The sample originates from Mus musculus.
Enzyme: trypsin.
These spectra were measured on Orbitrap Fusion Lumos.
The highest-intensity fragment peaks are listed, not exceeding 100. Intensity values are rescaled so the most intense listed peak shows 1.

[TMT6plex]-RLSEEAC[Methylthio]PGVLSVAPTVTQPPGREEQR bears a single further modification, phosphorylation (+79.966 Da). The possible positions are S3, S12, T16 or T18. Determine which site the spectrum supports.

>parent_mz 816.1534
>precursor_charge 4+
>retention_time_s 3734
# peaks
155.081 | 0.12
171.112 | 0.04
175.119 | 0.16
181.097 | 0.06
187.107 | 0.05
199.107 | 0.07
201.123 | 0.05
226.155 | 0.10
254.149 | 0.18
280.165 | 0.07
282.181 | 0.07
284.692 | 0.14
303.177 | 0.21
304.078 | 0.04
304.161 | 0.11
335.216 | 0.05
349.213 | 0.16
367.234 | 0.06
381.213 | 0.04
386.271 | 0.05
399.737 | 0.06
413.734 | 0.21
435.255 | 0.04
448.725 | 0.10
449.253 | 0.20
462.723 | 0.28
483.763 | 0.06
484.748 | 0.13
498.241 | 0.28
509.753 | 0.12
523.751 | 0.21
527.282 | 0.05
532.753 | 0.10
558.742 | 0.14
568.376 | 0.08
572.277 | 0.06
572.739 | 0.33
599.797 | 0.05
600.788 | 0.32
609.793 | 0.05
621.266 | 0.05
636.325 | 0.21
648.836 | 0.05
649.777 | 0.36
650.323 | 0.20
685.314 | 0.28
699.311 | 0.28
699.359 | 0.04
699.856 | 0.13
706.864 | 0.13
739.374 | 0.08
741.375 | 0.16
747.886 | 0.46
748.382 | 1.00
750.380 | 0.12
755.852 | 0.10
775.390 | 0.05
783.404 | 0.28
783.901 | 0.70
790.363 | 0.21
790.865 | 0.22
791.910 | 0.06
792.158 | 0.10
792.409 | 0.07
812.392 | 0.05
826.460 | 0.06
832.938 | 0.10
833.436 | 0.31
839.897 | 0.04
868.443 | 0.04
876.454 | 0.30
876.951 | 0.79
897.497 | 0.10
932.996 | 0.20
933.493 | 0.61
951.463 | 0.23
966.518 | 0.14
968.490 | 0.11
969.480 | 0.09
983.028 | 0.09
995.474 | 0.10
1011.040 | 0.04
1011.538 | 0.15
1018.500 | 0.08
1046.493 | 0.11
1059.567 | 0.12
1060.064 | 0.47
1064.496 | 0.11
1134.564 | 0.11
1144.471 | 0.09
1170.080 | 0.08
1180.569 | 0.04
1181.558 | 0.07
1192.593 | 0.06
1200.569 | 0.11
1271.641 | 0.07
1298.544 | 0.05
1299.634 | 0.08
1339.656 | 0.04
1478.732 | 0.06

[TMT6plex]-RLS[Phospho]EEAC[Methylthio]PGVLSVAPTVTQPPGREEQR, with S3 as the site. Placement on S3 fits b7++ at 572.739, b9++ at 649.777 and y16++ at 876.454; placement on S12 does not. The observation of b7++ at 572.739, b9++ at 649.777 and y13++ at 747.886 is consistent with S3 and inconsistent with T16. Agreement with b7++ at 572.739, b9++ at 649.777 and y13++ at 747.886 is found for S3 but not for T18.

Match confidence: confident
Labelled peaks: int(PG) = 155.081, int(VA) = 171.112, y1 = 175.119, int(PT-H2O) = 181.097, int(SV) = 187.107, int(PT) = 199.107, int(LS) = 201.123, int(PGV) = 254.149, b3-H3PO4++ = 284.692, y2 = 303.177, int(C[Methylthio]PG) = 304.078, b4-H3PO4++ = 349.213, int(PGVL) = 367.234, b1 = 386.271, b5-H3PO4++ = 413.734, b6-H3PO4++ = 449.253, b5++ = 462.723, y8++ = 484.748, b6++ = 498.241, b7-H3PO4++ = 523.751, int(PTVTQ) = 527.282, b3-H3PO4 = 568.376, b8-H3PO4++ = 572.277, b7++ = 572.739, b9-H3PO4++ = 600.788, b8++ = 621.266, y11++ = 648.836, b9++ = 649.777, b10-H3PO4++ = 650.323, b10++ = 699.311, y12++ = 699.359, b11-H3PO4++ = 706.864, y13-NH3++ = 739.374, y13++ = 747.886, b12-H3PO4++ = 750.380, b11++ = 755.852, y14++ = 783.404, b12-H2O++ = 790.363, b12-H2O++ iso1 = 790.865, b5-H3PO4 = 826.460, y15++ = 832.938, b13-H2O++ = 839.897, y16++ = 876.454, b6-H3PO4 = 897.497, y17++ = 932.996, y8-NH3 = 951.463, y8 = 968.490, b6 = 995.474, y19++ = 1011.040, b7-H3PO4 = 1046.493, y20++ = 1059.567, b7 = 1144.471, y10-NH3 = 1180.569, b9-H3PO4 = 1200.569, b9 = 1298.544, b10-H3PO4 = 1299.634